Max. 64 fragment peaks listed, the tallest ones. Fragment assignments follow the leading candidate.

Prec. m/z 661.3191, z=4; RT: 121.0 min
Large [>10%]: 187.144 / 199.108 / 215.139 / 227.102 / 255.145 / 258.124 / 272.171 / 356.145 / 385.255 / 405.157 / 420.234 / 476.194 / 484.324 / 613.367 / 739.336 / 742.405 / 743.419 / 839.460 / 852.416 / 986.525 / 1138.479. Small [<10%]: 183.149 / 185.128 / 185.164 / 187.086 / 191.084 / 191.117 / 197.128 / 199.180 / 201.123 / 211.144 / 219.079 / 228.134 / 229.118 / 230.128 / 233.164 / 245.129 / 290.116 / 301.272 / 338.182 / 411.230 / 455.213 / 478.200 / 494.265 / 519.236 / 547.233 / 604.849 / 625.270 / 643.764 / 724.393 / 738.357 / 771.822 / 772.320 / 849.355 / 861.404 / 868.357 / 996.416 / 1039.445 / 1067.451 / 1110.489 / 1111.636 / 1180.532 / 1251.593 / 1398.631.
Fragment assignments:
mz,ion
272.171,y2
385.255,y3
484.324,y4
613.367,y5
742.405,y6
839.460,y7
420.234,y7++
986.525,y8
258.124,b2
405.157,b3
476.194,b4
547.233,b5
771.822,b13++
255.145,y2-NH3
724.393,y6-H2O
411.230,y7-H2O++
230.128,a2
519.236,a5
183.149,internal LP-CO
191.084,internal M(ox)A-CO
199.108,internal PE-CO
201.123,internal EV-CO
211.144,internal LP
219.079,internal M(ox)A
227.102,internal PE
229.118,internal EV
245.129,internal FP
290.116,internal M(ox)AA
356.145,internal PEE
455.213,internal PEEV
478.200,internal DQPH
625.270,internal PHENF
738.357,internal PHENFI
772.320,b13++ isotope
Leading candidate: AWM(ox)AAQDQPHENFIFPEEVLPR as its M+1 isotope, 0.95
Molecular formula: C120H173N31O35S
Share of listed intensity explained: 71%
Bond coverage: 12 of 21
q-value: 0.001
Residues whose order the peaks leave open: A1-W2, Q6-F13, P21-R22

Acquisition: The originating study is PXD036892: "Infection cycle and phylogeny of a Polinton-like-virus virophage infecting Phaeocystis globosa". Sample conditions: method: Q Exactive HF. Digestion protease: trypsin. Fragmentation was done with HCD.